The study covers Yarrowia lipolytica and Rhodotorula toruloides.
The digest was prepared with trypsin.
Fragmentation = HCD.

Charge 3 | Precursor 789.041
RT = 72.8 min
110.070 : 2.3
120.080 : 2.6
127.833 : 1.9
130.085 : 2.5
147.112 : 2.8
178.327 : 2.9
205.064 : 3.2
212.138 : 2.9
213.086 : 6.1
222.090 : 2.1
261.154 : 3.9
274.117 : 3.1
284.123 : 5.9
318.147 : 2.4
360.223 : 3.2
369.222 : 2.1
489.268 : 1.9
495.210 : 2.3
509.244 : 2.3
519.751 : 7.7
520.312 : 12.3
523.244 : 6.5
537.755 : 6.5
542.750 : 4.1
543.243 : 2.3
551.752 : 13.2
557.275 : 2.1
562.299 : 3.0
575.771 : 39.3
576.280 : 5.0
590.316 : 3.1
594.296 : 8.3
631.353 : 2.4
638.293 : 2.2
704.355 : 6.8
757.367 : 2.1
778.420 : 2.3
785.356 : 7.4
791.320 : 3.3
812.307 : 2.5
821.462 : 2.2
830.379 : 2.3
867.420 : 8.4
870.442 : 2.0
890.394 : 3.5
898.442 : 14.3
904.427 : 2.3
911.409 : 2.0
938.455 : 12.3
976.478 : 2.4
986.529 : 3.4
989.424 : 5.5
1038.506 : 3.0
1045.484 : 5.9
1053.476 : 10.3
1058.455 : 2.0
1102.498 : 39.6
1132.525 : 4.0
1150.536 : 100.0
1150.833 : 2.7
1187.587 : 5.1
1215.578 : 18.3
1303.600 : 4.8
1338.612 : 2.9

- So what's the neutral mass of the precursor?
  First m/z − 1.00728, then × 3: 2364.101 Da.

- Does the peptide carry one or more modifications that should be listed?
  Yes, it carries oxidation on M9.

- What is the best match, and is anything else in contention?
  SANIHDFIM[+15.9949]GLPDAYNTEVGGK [almost certain, 99%]

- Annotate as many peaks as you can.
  {"immonium H": 110.070, "immonium F": 120.080, "y1-NH3": 130.085, "y1": 147.112, "internal-M[+15.9949]G": 205.064, "internal-PD": 213.086, "y3": 261.154, "internal-PDA": 284.123, "internal-IM[+15.9949]G": 318.147, "y4": 360.223, "y5": 489.268, "b9^2+": 523.244, "b10-H2O^2+": 542.750, "b10-NH3^2+": 543.243, "b10^2+": 551.752, "y11^2+": 575.771, "y6": 590.316, "b6": 638.293, "y7": 704.355, "b7": 785.356, "y8": 867.420, "a8": 870.442, "b8": 898.442, "y9": 938.455, "b9": 1045.484, "y10": 1053.476, "b10": 1102.498, "y11-H2O": 1132.525, "y11": 1150.536, "a11": 1187.587, "b11": 1215.578, "y13-NH3": 1303.600}

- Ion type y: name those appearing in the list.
  y1, y3, y4, y5, y6, y7, y8, y9, y10 and y11.

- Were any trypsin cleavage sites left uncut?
  Missed sites: 0.